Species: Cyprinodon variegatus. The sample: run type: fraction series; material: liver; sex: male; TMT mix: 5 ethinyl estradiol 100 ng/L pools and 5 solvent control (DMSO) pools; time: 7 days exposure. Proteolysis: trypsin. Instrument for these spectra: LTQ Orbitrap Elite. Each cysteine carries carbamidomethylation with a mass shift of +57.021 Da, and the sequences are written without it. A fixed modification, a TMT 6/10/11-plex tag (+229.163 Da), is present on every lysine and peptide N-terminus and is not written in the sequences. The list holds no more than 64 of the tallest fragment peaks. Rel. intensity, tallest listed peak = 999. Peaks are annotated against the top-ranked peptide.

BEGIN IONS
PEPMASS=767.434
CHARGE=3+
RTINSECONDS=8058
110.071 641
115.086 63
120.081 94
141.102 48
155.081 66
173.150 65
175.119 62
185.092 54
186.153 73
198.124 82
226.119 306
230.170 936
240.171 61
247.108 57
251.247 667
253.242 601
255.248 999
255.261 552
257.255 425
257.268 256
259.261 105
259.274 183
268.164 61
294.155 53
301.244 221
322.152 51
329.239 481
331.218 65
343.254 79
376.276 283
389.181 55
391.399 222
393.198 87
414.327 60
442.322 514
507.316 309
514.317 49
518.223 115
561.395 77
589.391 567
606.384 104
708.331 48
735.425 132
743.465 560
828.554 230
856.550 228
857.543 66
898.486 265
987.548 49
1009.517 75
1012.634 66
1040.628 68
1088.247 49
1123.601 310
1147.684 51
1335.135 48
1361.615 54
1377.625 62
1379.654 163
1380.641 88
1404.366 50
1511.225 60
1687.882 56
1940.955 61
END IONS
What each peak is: 376.276 -> y1+, 507.316 -> y2+, 606.384 -> y3+, 735.425 -> y4+, 898.486 -> y5+, 1123.601 -> y7+, 329.239 -> b1+, 442.322 -> b2+, 589.391 -> b3+, 743.465 -> b5+, 856.550 -> b6+, 1040.628 -> b8+, 1009.517 -> y6-NH3+, 301.244 -> a1+, 414.327 -> a2+, 561.395 -> a3+, 828.554 -> a6+, 1012.634 -> a8+, 268.164 -> internal PGL, 322.152 -> internal PSH, 389.181 -> internal PQY, 518.223 -> internal PQYE, 110.071 -> immonium H, 120.081 -> immonium F, 230.170 -> tag ion
Peptide: VIFPGLPSHPQYEVMK
Confidence: 99%
PTMs: only the fixed ones; Molecular formula: C103[13C]8H172N22[15N]2O26S; Theoretical neutral mass: 2299.2804 Da; Share of listed intensity explained: 51%; Bond coverage: 12 of 15; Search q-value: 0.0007; Protein: Cystathionine gamma-lyase (A0A3Q2CUV2); Protein positions: 295-310; Organism: Cyprinodon variegatus; Order not fixed by the main ion series: P4-G5, P7-S8, P10-Q11